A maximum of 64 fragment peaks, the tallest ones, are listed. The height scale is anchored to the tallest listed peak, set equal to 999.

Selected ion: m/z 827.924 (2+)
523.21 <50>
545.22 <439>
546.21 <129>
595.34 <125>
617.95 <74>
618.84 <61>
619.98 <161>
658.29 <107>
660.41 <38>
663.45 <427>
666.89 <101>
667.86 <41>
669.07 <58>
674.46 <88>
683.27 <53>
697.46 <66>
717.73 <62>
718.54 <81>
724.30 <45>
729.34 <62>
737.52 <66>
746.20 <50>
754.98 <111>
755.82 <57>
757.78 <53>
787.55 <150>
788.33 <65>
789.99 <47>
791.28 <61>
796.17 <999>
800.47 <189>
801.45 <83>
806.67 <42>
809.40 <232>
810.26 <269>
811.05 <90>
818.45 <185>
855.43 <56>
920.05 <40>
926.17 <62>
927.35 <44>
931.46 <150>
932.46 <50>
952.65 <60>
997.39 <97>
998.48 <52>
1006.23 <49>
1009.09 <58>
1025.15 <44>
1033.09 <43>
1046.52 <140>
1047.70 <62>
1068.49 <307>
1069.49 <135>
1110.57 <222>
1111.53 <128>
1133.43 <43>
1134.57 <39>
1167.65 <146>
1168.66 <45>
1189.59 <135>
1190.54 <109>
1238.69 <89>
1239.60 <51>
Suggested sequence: GM(ox)IVAVHMAAIPGTDR
How sure: 0.99
Close rivals: none close
Modified residues: oxidation on M2
Intensity explained: 40%
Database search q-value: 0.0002
Protein: Galactose oxidase-like Early set domain-containing protein (CHLRE_17g732350v5, A0A2K3CR29)
Position in protein: 576-591
Taxon: Chlamydomonas reinhardtii
Peak labels: y5 at 545.22 | y5 13C at 546.21 | y12(2+) at 619.98 | y6 at 658.29 | b7 at 724.30 | y7 at 729.34 | y8 at 800.47 | y8 13C at 801.45 | b8 at 855.43 | y9 at 931.46 | y9 13C at 932.46 | b10 at 997.39 | b10 13C at 998.48 | y10 at 1068.49 | y10 13C at 1069.49 | b11 at 1110.57 | b11 13C at 1111.53 | y11 at 1167.65 | y11 13C at 1168.66 | b12-18 at 1189.59 | b12-18 13C at 1190.54 | y12 at 1238.69 | y12 13C at 1239.60

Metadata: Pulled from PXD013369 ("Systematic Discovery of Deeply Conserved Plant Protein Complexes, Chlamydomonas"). The analysed material came from Chlamydomonas reinhardtii. Recorded for this sample: run type: fraction series; strain: UTEX 2337 (cell wall-less); material: whole cells; extract: nuclear extract (CelLytic PN kit); method: size exclusion fractionation (BioSep-SEC-s4000), Orbitrap Fusion; fraction: 14. Digested with trypsin. Fragment tolerance: 0.5 m/z.